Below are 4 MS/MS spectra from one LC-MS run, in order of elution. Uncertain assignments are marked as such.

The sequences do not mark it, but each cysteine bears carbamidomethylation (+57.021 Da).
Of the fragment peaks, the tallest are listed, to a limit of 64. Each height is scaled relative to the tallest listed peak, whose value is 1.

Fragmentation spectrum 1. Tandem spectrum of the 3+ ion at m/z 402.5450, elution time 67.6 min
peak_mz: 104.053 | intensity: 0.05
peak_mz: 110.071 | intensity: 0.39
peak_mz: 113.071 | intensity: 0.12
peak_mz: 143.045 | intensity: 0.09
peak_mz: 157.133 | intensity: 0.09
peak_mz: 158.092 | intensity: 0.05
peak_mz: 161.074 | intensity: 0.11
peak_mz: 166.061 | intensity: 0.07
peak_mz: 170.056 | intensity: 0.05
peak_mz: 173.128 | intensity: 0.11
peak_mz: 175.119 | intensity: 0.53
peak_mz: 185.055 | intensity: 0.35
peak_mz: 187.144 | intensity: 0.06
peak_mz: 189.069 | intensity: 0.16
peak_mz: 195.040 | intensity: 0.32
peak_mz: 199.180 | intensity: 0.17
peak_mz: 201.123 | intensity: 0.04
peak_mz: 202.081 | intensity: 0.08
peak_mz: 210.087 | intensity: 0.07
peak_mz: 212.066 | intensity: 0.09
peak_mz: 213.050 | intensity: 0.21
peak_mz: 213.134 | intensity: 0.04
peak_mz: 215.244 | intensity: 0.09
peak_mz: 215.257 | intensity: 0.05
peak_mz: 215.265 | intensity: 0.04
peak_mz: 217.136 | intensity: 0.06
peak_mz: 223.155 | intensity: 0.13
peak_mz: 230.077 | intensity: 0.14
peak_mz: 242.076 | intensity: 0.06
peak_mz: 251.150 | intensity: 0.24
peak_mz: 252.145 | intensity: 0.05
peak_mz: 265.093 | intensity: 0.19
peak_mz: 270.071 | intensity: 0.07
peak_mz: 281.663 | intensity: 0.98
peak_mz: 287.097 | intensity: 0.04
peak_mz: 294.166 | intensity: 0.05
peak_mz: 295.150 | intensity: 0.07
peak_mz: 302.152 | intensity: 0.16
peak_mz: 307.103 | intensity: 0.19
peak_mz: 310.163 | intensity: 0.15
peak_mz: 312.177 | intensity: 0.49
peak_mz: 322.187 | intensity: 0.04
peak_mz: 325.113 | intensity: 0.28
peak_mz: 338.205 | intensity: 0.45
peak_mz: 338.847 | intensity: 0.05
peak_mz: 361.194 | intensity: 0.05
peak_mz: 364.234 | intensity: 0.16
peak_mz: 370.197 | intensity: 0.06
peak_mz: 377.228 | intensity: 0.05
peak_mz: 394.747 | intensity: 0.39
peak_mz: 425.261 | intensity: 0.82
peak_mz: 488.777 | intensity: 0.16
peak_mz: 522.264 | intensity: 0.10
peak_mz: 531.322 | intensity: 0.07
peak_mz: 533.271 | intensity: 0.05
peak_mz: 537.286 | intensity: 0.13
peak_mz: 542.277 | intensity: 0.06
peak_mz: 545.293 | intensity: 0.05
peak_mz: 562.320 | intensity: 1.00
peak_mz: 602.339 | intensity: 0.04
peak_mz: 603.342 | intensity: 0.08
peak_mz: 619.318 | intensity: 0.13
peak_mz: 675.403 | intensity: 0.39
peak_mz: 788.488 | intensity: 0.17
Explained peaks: {"y4": 562.320, "y4^2+": 281.663, "y3": 425.261, "y1": 175.119, "y2": 312.177, "y5^2+": 338.205, "y5": 675.403, "imm. H": 110.071, "y6^2+": 394.747, "int(LH)": 251.150, "b2-NH3": 213.050, "y6": 788.488, "int(LLH)": 364.234, "y8^2+": 488.777, "int(GML)": 302.152, "int(GM)": 189.069, "b2": 230.077, "int(LH-CO)": 223.155, "y9-NH3^2+": 537.286, "int(GM-CO)": 161.074, "b2-H2O": 212.066, "a2": 202.081, "b3-NH3": 270.071, "y2-NH3": 295.150, "y2-H2O": 294.166, "imm. M": 104.053, "y1-NH3": 158.092, "y4-NH3": 545.293, "y3^2+": 213.134, "b3": 287.097}
Proposed sequence: DNGMLLHIHR
Confidence: secure
Other possibilities: nothing close
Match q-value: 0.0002

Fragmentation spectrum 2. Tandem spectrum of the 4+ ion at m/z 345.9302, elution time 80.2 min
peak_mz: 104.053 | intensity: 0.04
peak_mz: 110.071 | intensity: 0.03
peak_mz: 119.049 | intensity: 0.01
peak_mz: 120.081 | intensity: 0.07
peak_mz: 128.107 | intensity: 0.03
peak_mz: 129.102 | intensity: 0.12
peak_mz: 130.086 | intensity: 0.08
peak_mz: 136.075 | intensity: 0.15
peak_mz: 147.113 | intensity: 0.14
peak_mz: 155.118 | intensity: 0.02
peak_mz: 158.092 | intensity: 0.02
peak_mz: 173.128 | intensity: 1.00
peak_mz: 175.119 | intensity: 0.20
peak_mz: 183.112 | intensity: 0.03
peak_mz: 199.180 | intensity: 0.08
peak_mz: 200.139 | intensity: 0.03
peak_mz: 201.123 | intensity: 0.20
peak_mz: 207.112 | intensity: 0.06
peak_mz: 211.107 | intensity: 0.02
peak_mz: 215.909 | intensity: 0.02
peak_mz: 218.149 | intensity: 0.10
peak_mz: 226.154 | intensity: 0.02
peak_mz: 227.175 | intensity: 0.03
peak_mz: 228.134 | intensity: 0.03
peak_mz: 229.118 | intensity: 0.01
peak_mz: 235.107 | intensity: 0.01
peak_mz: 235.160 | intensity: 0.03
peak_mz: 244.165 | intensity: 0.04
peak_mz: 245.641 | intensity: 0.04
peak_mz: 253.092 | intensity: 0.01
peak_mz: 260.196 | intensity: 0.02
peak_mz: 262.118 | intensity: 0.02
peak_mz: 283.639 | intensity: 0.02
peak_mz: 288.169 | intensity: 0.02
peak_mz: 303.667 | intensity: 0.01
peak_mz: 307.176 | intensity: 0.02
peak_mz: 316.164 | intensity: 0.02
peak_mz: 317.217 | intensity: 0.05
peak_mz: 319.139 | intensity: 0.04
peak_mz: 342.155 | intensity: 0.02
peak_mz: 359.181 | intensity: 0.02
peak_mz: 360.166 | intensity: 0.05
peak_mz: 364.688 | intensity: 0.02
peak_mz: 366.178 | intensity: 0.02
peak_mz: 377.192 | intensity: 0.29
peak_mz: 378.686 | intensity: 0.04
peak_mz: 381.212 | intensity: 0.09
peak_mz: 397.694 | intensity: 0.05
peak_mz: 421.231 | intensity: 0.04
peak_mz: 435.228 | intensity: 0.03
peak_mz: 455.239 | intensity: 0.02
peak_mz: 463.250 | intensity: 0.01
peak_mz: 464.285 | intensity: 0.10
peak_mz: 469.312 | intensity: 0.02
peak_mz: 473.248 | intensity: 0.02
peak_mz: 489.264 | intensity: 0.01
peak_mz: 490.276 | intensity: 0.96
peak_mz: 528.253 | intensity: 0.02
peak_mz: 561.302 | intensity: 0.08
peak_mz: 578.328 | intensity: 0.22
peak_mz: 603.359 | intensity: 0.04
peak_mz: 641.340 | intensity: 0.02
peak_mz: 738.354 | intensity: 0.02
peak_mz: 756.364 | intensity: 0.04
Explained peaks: {"a2": 201.123, "imm. Y": 136.075, "y1": 147.113, "y1-H2O": 129.102, "y2": 218.149, "y3": 381.212, "y1-NH3": 130.086, "imm. F": 120.081, "imm. M": 104.053, "b6^2+": 378.686, "b6": 756.364, "imm. H": 110.071, "y2-H2O": 200.139, "b7^2+": 435.228, "b2-H2O": 211.107, "b3": 366.178, "int(DHKF)": 528.253, "b5": 641.340, "b6-H2O": 738.354, "b2": 229.118}
Proposed sequence: LDHKFDLMYAK
Confidence: uncertain
Other possibilities: IDHKFDLMYAK, uncertain
I/L variants: identical fragment masses.

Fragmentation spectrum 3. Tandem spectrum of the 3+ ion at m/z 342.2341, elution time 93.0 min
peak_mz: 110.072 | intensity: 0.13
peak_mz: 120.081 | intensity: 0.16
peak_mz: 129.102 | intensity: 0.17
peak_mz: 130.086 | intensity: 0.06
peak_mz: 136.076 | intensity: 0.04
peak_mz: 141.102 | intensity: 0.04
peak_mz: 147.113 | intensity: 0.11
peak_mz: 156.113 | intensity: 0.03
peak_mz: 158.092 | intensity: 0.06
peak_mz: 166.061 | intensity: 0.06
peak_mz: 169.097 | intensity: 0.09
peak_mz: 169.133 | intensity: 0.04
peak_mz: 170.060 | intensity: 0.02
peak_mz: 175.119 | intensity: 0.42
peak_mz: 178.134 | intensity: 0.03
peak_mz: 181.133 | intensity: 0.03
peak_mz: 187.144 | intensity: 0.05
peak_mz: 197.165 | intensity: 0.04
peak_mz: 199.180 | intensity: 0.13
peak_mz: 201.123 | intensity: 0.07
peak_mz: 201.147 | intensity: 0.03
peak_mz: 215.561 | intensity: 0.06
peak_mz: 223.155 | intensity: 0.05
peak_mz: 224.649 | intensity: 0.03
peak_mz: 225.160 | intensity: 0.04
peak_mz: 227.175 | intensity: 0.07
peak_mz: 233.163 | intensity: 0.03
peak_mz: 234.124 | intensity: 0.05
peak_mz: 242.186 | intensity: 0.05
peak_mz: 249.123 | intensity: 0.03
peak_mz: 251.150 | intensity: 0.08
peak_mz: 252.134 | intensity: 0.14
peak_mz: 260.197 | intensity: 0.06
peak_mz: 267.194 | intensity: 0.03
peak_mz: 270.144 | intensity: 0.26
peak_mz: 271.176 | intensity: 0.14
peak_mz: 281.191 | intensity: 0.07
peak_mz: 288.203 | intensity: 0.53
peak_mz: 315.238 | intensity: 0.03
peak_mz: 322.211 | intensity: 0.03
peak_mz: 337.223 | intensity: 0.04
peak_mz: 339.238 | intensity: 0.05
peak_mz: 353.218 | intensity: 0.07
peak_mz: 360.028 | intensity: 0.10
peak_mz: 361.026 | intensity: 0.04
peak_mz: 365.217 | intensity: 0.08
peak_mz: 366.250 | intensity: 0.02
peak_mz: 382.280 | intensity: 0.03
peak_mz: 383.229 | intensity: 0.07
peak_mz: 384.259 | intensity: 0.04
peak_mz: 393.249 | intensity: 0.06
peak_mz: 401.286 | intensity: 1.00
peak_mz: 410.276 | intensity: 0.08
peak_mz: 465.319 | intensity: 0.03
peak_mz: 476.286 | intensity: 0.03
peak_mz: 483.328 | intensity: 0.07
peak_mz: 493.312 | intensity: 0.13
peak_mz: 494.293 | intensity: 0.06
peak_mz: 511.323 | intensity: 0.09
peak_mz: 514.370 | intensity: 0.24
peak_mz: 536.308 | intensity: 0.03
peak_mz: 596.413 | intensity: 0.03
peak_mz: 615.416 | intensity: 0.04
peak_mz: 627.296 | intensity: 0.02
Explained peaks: {"y3": 401.286, "y2": 288.203, "y1": 175.119, "int(PAT)": 270.144, "y4": 514.370, "int(PAT-H2O)": 252.134, "y2-NH3": 271.176, "b5-H2O": 493.312, "int(IL-CO)": 199.180, "b5": 511.323, "int(PA)": 169.097, "b4": 410.276, "int(IL)": 227.175, "a5": 483.328, "int(LPAT)": 383.229, "b4-NH3": 393.249, "b5-NH3": 494.293, "y1-NH3": 158.092, "b2": 242.186, "b3": 339.238, "b2-NH3": 225.160, "y3-NH3": 384.259, "int(PA-CO)": 141.102, "y5": 615.416, "b3-NH3": 322.211, "y3^2+": 201.147, "a4": 382.280}
Proposed sequence: KLPATILLR
Confidence: secure
Other possibilities: nothing close
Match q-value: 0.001

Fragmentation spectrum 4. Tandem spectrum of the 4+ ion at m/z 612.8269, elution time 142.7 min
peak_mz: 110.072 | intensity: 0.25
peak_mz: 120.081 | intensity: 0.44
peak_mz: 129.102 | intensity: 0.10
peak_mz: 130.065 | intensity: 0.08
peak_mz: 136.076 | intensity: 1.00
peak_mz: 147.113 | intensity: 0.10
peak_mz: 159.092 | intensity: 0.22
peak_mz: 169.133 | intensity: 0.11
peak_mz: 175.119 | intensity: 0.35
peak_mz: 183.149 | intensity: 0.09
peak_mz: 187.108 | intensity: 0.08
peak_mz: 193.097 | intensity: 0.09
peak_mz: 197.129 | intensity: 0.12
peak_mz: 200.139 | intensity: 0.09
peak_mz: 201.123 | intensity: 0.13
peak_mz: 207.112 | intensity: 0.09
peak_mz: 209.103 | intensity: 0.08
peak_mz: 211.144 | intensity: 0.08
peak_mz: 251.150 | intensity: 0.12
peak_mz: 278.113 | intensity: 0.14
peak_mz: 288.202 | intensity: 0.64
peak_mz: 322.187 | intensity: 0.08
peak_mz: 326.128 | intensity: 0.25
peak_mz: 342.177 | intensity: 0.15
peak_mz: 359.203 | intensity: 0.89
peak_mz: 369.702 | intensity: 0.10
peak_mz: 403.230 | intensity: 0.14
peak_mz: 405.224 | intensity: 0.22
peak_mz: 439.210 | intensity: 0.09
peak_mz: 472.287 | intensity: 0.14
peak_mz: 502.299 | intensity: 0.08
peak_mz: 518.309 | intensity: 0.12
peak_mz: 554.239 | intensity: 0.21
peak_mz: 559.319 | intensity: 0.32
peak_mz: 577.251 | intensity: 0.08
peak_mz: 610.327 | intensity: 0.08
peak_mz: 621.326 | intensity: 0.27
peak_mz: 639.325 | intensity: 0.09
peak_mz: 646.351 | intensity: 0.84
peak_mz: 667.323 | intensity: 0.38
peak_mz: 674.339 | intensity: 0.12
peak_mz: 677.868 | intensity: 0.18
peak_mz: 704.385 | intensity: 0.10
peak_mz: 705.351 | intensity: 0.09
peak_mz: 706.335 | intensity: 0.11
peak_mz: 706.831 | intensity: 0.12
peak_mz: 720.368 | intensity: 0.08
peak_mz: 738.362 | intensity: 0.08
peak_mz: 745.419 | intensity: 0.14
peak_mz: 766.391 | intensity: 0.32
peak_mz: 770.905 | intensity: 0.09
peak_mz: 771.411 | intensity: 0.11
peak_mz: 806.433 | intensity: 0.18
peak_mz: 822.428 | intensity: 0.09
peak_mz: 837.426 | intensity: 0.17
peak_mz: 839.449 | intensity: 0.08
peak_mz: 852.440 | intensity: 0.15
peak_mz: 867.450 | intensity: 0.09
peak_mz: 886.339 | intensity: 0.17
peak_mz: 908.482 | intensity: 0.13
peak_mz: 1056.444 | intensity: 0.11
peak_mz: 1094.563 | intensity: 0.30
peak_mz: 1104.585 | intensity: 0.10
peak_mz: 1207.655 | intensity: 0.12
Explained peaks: {"imm. Y": 136.076, "y3": 359.203, "y6": 646.351, "b6": 667.323, "y1": 175.119, "y5": 559.319, "b7": 766.391, "y9": 1094.563, "b12^2+": 621.326, "b3": 326.128, "imm. H": 110.072, "imm. W": 159.092, "int(PVAH)": 405.224, "b5": 554.239, "y14^2+": 806.433, "b13^2+": 677.868, "b8": 837.426, "y3-NH3": 342.177, "b15^2+": 852.440, "y4": 472.287, "y7": 745.419, "y8": 908.482, "int(SL)": 201.123, "int(PV)": 197.129, "int(PVAHI)": 518.309, "int(HI)": 251.150, "y10": 1207.655, "b14^2+ isotope": 771.411, "int(PV-CO)": 169.133, "int(PVAHIW)": 704.385, "b11": 1104.585, "b4": 439.210, "b14^2+": 770.905, "a6": 639.325, "int(LP-CO)": 183.149, "int(VS)": 187.108, "int(AH)": 209.103, "int(LP)": 211.144, "int(AHI)": 322.187}
Proposed sequence: MGHIDLVAPVAHIWYVSSLPSR
Confidence: secure
Other possibilities: nothing close
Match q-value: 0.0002

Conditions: Sample details: organism: microbial mat metagenome (Epsilon- and Gammaproteobacteria); material: filamentous microbial biofilm; setting: shallow-water marine gas vent, about 3 m depth; extract: total protein, Laemmli buffer and urea, in-gel trypsin digest; method: label-free nanoLC-MS/MS, C18, Q Exactive HF, data-dependent acquisition. Peptides were produced with trypsin as the protease.